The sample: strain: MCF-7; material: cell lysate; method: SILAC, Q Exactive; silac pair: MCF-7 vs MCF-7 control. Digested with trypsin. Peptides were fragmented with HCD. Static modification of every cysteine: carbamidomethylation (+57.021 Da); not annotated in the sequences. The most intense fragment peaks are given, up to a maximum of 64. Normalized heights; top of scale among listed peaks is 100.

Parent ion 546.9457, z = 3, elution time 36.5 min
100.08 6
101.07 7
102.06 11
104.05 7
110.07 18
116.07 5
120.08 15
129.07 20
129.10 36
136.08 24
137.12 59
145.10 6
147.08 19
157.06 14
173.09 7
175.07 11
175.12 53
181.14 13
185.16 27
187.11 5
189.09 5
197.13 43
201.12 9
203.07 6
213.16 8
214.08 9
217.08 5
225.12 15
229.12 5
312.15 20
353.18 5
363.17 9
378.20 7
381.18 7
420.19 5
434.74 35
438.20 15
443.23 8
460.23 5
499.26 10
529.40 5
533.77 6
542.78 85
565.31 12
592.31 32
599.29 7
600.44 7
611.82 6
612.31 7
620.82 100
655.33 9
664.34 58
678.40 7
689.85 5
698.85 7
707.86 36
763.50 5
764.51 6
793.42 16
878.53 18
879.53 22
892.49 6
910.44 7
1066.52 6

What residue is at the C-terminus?
Arginine, R.

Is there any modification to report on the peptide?
Yes, report cyclisation to pyroglutamate on the N-terminus.

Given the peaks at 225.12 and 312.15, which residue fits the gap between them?
The match is serine (S): gap 87.03, residue mass 87.03.

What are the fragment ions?
| m/z | ion |
|---|---|
| 620.82 | y11++ |
| 542.78 | y9++ |
| 664.34 | y12++ |
| 175.12 | y1 |
| 197.13 | a2 |
| 707.86 | y13++ |
| 434.74 | y7++ |
| 592.31 | y10++ |
| 312.15 | b3 |
| 147.08 | internal SS-CO |
| 110.07 | imm H |
| 438.20 | b5-H2O |
| 225.12 | b2 |
| 157.06 | internal SS-H2O |
| 102.06 | imm E |
| 175.07 | internal SS |
| 499.26 | y8++ |
| 655.33 | y12-H2O++ |
| 201.12 | internal LS |
| 443.23 | y12+++ |
| 101.07 | imm Q |
| 381.18 | b4-H2O |
| 599.29 | y5 |
| 612.31 | y11-NH3++ |
| 698.85 | y13-H2O++ |
| 173.09 | internal TA |
| 378.20 | y6++ |
| 533.77 | y9-H2O++ |
| 611.82 | y11-H2O++ |
| 145.10 | internal TA-CO |
| 187.11 | internal VS |
| 189.09 | internal SE-CO |
| 217.08 | internal SE |

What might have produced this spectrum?
(pyro)-QLSSGVSEIRHTADR (prob. 0.99)